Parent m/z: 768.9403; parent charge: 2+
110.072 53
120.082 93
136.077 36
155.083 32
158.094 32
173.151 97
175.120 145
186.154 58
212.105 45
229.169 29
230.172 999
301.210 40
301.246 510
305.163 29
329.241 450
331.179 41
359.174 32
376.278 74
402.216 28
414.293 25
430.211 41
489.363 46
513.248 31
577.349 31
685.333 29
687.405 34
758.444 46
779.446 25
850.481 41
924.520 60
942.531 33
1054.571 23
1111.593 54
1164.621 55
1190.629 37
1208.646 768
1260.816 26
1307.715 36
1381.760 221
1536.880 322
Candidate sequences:
1. [+229.1629]-VPGGFATTALAFR	99%
Modified residues: a TMT 6/10/11-plex tag on the N-terminus; Share of listed intensity explained: 80%; Protein's organism: Cupriavidus necator; Measured neutral mass: 1535.866 Da
What each peak is: 120.08 -> Imm-F; 155.08 -> PG internal; 158.09 -> y1-NH3; 175.12 -> y1; 212.11 -> PGG internal; 230.17 -> whole tag; 301.25 -> a1; 305.16 -> y2-NH3; 329.24 -> b1; 359.17 -> PGGF internal; 430.21 -> PGGFA internal; 577.35 -> y5; 687.41 -> b5; 758.44 -> b6; 779.45 -> y7; 850.48 -> y8; 942.53 -> b8-H2O; 1054.57 -> y10; 1111.59 -> y11; 1190.63 -> y12-H2O; 1208.65 -> y12; 1536.88 -> prec

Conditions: Sample: Cupriavidus necator H16. Conditions of this sample: strain: H16; material: cells. Proteins were cut into peptides with trypsin. Instrument for these spectra: Q Exactive. Fragments with a clear isotope pattern were recalculated as singly charged ions.